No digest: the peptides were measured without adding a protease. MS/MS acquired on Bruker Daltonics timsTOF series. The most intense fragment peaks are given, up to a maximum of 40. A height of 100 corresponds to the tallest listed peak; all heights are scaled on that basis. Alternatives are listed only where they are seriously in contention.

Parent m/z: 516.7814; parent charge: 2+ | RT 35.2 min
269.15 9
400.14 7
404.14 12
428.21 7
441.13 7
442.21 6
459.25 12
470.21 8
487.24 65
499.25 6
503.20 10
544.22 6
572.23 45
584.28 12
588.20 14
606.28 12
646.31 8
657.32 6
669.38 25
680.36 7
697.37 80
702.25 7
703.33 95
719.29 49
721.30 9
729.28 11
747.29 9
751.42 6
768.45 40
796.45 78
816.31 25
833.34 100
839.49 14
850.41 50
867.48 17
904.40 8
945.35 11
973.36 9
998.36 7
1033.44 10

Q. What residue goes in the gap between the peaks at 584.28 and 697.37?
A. Taking the difference yields 113.09, in agreement with leucine or isoleucine (L/I), residue mass 113.08.

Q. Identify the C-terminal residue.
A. F (phenylalanine).

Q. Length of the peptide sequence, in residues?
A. Residue count: 9.

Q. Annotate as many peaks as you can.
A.
487.24 → b4
584.28 → b5
697.37 → b6
796.45 → b7
867.48 → b8
470.21 → b4-NH3
680.36 → b6-NH3
459.25 → a4
669.38 → a6
768.45 → a7
839.49 → a8

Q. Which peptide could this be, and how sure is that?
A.
  RMAQPIVAF | very high

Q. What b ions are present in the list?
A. b4, b5, b6, b7 and b8.

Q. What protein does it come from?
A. RNA helicase aquarius (AQR, O60306), residues 509 to 517.

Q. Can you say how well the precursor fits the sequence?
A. Using the theoretical m/z of 516.7866, one obtains an error of -10.0 ppm.

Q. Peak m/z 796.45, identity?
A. Ion: b7. m/z: 796.45. Corresponds to the first 7 residues (RMAQPIV), charge 1+.